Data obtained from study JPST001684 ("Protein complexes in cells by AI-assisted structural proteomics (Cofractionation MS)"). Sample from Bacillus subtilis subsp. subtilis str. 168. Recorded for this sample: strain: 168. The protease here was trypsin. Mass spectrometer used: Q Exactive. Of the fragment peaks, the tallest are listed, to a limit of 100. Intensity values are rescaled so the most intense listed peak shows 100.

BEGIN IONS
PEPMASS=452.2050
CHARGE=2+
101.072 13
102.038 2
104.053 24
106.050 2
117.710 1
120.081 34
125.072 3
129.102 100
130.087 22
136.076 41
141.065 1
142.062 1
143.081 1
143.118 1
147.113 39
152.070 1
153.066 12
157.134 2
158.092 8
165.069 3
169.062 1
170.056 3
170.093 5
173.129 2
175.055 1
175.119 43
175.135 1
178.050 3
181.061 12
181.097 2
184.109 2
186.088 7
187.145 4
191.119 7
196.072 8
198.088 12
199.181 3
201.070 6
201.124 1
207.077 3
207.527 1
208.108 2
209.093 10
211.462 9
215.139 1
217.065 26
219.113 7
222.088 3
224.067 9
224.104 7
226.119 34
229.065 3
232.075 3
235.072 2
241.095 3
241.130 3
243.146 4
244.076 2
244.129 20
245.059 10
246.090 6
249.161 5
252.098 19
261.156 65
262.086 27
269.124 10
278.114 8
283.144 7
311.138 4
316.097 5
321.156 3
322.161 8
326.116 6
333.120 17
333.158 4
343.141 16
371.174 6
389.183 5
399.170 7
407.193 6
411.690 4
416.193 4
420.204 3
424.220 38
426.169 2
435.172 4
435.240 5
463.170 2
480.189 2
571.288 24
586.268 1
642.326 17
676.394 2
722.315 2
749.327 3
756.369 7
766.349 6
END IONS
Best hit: M(ox)NAFYNK
Match confidence: very high, 99%
Mods: oxidation on M1
Calculated monoisotopic mass: 902.3956 Da
Mass error: -0.2 ppm
Explained intensity: 61%
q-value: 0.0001
Neutral mass: 902.395 Da
Order taken from the database: none
Assigned peaks: y1 147.113; y2 261.156; y3 424.220; y4 571.288; y5 642.326; y6 756.369; b2 262.086; b3 333.120; b4 480.189; y1-H2O 129.102; y1-NH3 130.087; y2-H2O 243.146; y2-NH3 244.129; y3-NH3 407.193; b2-CH4SO 198.088; b2-H2O 244.076; b2-NH3 245.059; b3-CH4SO 269.124; b3-NH3 316.097; b4-CH4SO 416.193; b4-NH3 463.170; prec-CH4SO^2 420.204; NA-CO internal 158.092; NA internal 186.088; AF-CO internal 191.119; AF internal 219.113; YN internal 278.114; FY-CO internal 283.144; FY internal 311.138; NAF internal 333.158; M immonium 104.053; F immonium 120.081; Y immonium 136.076